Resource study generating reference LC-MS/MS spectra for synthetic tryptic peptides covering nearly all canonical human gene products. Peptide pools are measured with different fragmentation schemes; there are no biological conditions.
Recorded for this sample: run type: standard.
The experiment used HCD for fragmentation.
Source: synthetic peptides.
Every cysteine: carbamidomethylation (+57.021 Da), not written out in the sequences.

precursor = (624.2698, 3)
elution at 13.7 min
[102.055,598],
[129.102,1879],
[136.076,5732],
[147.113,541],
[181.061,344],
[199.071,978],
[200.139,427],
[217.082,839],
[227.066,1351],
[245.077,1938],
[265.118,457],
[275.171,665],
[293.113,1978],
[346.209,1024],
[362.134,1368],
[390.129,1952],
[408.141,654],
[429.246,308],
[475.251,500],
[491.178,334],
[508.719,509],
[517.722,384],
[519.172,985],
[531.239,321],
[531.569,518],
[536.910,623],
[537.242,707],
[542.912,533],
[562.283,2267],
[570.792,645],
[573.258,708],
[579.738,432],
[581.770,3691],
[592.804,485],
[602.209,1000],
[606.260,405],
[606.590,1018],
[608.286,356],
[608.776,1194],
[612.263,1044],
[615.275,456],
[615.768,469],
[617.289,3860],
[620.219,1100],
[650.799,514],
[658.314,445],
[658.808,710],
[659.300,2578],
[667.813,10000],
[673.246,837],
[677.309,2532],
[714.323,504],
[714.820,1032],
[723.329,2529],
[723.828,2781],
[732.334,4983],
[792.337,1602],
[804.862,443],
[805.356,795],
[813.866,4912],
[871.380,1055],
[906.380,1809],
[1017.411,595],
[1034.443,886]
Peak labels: y13 2+ at 667.813 | imm(Y) at 136.076 | y14 2+ at 732.334 | y15 2+ at 813.866 | y12 2+ at 617.289 | y11 2+ at 581.770 | y14-H2O 2+ isotope at 723.828 | y7-H2O at 659.300 | y7 at 677.309 | y14-H2O 2+ at 723.329 | y6 at 562.283 | internal-YE at 293.113 | b3-H2O at 390.129 | b2 at 245.077 | y1-H2O at 129.102 | y9 at 906.380 | y8 at 792.337 | b2-H2O at 227.066 | y12-NH3 2+ at 608.776 | b5-H2O at 620.219 | y16 2+ at 871.380 | y4 at 346.209 | b4-H2O at 519.172 | y10 at 1034.443 | a2 at 217.082 | y15-NH3 2+ at 805.356 | y13-H2O 2+ at 658.808 | y11-NH3 2+ at 573.258 | y3 at 275.171 | b3 at 408.141 | a1 at 102.055 | y10-NH3 at 1017.411 | y1 at 147.113 | y15 3+ at 542.912 | y10-H2O 2+ at 508.719 | y5 at 475.251 | internal-YE-CO at 265.118 | y15-H2O 2+ at 804.862 | y2-H2O at 200.139 | y10 2+ at 517.722 | y12-H2O 2+ at 608.286 | internal-TAKQ at 429.246
Plausible peptides:
- EDYETAKQNDDSEAGAK, 0.99
Mods: none | Calculated mass: 1869.7864 Da | Intensity explained: 84% | Measured neutral mass: 1869.788 Da